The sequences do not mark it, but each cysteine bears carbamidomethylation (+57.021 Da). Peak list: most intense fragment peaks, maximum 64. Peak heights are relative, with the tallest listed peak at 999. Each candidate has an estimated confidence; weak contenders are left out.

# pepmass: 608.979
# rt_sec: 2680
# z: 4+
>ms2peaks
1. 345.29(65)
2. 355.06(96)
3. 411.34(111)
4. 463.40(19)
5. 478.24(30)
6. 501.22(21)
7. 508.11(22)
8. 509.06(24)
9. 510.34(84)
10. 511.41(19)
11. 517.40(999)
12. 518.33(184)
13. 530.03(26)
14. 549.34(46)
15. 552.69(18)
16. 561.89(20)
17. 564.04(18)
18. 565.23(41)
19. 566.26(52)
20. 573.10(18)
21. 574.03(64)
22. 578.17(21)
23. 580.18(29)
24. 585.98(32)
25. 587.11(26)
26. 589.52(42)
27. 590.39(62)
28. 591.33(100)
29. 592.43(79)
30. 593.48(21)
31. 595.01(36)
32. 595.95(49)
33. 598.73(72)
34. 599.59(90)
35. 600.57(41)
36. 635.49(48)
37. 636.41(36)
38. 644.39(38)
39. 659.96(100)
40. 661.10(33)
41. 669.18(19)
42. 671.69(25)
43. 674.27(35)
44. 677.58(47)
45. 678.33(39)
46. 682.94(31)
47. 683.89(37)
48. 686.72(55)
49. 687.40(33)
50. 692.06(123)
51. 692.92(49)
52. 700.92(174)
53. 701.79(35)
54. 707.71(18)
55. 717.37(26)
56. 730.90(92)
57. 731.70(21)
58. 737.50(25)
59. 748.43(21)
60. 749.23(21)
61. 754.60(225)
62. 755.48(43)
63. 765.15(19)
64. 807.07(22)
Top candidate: not identified
Neutral mass: 2431.887 Da

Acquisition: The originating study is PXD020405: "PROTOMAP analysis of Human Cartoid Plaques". Sample species: Homo sapiens. Conditions of this sample: material: carotid atherosclerotic plaque tissue; clinical group: carotid atherosclerosis; method: SDS-PAGE in-gel tryptic digest, label-free LC-MS/MS; fraction: gel band 3. The protease here was trypsin. Fragmentation: CID. Fragment m/z values are accurate only to about 0.5.